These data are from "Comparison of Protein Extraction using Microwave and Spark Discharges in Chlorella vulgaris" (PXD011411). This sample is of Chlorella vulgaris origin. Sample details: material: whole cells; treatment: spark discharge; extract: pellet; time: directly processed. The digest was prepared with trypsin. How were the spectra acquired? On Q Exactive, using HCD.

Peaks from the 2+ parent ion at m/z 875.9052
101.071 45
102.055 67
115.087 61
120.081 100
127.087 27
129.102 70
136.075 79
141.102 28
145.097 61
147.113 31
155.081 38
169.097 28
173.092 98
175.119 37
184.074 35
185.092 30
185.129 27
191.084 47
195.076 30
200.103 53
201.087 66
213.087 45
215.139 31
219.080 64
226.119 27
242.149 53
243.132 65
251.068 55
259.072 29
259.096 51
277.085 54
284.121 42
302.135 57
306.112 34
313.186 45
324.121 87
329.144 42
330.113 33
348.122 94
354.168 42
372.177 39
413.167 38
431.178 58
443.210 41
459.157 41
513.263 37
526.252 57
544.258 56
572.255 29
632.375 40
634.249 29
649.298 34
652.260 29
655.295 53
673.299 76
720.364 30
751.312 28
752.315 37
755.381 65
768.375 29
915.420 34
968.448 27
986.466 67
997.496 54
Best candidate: TAEELELEALQAEM[Oxidation]AS
Confidence: near certain
Backbone bonds with an ion: 9 of 15; From protein: Uncharacterized protein (D9Q98_006174, A0A9D4TY67); Observed mass: 1749.796 Da; Stretches of unproven order: T1-A2, L7-E8, Q11-E13, M14-S16
What each peak is: 101.071: immonium Q | 102.055: immonium E | 145.097: a2 | 155.081: b2-H2O | 173.092: b2 | 284.121: b3-H2O | 302.135: b3 | 306.112: y3-H2O | 313.186: int. ALQ | 324.121: y3 | 329.144: int. QAE | 330.113: int. AEM[Oxidation]-H2O | 348.122: int. AEM[Oxidation] | 354.168: int. EEL-H2O | 372.177: int. EEL | 413.167: b4-H2O | 431.178: b4 | 443.210: int. AEEL | 526.252: b5-H2O | 544.258: b5 | 634.249: y6-H2O | 652.260: y6 | 655.295: b6-H2O | 673.299: b6 | 768.375: b7-H2O | 915.420: b8 | 968.448: b9-H2O | 986.466: b9